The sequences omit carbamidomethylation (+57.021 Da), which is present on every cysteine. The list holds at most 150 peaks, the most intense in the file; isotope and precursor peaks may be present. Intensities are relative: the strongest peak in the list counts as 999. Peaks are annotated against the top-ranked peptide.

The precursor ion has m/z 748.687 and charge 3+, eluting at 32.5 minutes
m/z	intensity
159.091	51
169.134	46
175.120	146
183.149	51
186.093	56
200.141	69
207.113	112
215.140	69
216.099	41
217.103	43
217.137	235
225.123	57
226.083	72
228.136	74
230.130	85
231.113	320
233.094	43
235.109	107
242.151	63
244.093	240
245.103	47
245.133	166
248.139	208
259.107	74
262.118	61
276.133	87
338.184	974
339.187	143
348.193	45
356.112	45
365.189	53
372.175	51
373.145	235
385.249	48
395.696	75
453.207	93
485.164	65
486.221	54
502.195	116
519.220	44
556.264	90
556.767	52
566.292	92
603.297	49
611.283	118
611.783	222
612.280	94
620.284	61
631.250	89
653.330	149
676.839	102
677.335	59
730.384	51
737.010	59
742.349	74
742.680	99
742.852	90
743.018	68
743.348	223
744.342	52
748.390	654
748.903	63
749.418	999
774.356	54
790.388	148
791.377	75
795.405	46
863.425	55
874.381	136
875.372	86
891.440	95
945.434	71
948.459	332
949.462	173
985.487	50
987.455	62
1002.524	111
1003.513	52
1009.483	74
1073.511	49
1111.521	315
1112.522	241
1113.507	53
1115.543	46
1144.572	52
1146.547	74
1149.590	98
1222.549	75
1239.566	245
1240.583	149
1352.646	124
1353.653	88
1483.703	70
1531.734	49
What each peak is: y1 at 175.12 | internal NE-CO at 216.10 | internal LM-CO at 217.14 | internal NE-H2O at 226.08 | internal IQ at 242.15 | internal NE at 244.09 | internal LM at 245.13 | a2 at 248.14 | b2-NH3 at 259.11 | internal FN at 262.12 | b2 at 276.13 | y2 at 338.18 | y2 13C at 339.19 | internal EEL at 372.18 | b3-NH3 at 373.15 | y6^2 at 395.70 | y3 at 453.21 | internal NEEL at 486.22 | b4-NH3 at 502.20 | b4 at 519.22 | y9^2 at 556.26 | y9^2 13C at 556.77 | y4 at 566.29 | y10-H2O^2 at 611.28 | y10-NH3^2 at 611.78 | y10-NH3^2 13C at 612.28 | y10^2 at 620.28 | b5-NH3 at 631.25 | y5 at 653.33 | y11^2 at 676.84 | y11^2 13C at 677.34 | y12^2 at 742.35 | y12^2 13C at 742.85 | b6-H2O at 743.35 | y6 at 790.39 | y14^2 at 863.43 | b7-H2O at 874.38 | b7-NH3 at 875.37 | y7 at 891.44 | b16-NH3^2 at 945.43 | y8 at 948.46 | y8 13C at 949.46 | b8-H2O at 987.46 | y9 at 1111.52 | y9 13C at 1112.52 | b9-H2O at 1115.54 | y10-NH3 at 1222.55 | y10 at 1239.57 | y11 at 1352.65 | y11 13C at 1353.65 | y12 at 1483.70
Proposed sequence: QFNEELMIQYGTHSIDYR [99%]
Mods: none
Elemental formula: C99H146N26O32S
Bonds covered: 14 of 17
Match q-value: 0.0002
Precursor neutral mass: 2243.039 Da
Stretches of unproven order: Q1-F2, N3-E4, E5-L6

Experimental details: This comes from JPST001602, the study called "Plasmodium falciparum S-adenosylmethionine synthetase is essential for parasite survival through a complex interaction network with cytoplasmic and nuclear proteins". Sample details: organism: Plasmodium falciparum; strain: NF54; extract: streptavidin pull-down of biotinylated proteins; method: nanoLC-MS/MS Orbitrap Exploris 480 DDA positive mode. Enzymatic digestion was performed using trypsin. MS2 fragmentation method: HCD.